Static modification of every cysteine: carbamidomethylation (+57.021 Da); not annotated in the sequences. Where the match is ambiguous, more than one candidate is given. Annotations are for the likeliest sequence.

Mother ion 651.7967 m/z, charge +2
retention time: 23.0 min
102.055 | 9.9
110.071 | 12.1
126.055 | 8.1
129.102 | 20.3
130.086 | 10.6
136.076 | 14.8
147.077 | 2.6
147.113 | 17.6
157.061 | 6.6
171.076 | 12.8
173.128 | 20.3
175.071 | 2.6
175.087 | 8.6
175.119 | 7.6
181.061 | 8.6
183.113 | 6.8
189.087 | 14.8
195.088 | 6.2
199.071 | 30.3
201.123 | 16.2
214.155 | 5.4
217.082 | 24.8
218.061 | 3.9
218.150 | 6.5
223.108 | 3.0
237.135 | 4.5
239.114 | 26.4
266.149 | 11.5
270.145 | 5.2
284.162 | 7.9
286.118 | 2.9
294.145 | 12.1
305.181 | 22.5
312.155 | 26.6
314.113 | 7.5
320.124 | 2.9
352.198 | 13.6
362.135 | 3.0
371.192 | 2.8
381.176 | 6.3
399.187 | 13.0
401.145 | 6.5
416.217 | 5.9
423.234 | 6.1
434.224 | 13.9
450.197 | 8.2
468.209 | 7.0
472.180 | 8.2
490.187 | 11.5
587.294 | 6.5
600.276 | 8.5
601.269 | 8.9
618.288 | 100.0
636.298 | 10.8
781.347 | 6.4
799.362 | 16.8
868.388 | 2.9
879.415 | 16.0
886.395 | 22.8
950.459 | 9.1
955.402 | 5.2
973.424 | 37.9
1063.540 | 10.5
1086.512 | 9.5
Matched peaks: 147.113 -> y1 +K, 218.150 -> y2 +A, 305.181 -> y3 +S, 434.224 -> y4 +E, 636.298 -> y5 +W(ox), 799.362 -> y6 +Y, 886.395 -> y7 +S, 973.424 -> y8 +S, 1086.512 -> y9 +L, 217.082 -> b2 +ES, 129.102 -> y1-H2O, 130.086 -> y1-NH3, 201.123 -> y2-NH3, 416.217 -> y4-H2O, 618.288 -> y5-H2O, 781.347 -> y6-H2O, 868.388 -> y7-H2O, 199.071 -> b2-H2O, 312.155 -> b3-H2O, 399.187 -> b4-H2O, 102.055 -> a1, 189.087 -> a2, 147.077 -> int SS-CO, 157.061 -> int SS-H2O, 175.071 -> int SS, 136.076 -> imm. Y
Top candidate: ESLSSYW(ox)ESAK (90%)
PTMs: oxidation on W7
Monoisotopic mass: 1301.5776 Da
Precursor error: +1.0 ppm
Backbone bonds with an ion: 9 of 10
Protein match: Apolipoprotein C-II (APOC2, P02655)
Organism: Homo sapiens

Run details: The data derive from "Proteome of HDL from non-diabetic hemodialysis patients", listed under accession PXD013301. Material from Homo sapiens was analysed. Recorded for this sample: material: HDL from plasma; clinical group: healthy control (potential kidney donor). Protease: trypsin. MS/MS acquired on Q Exactive.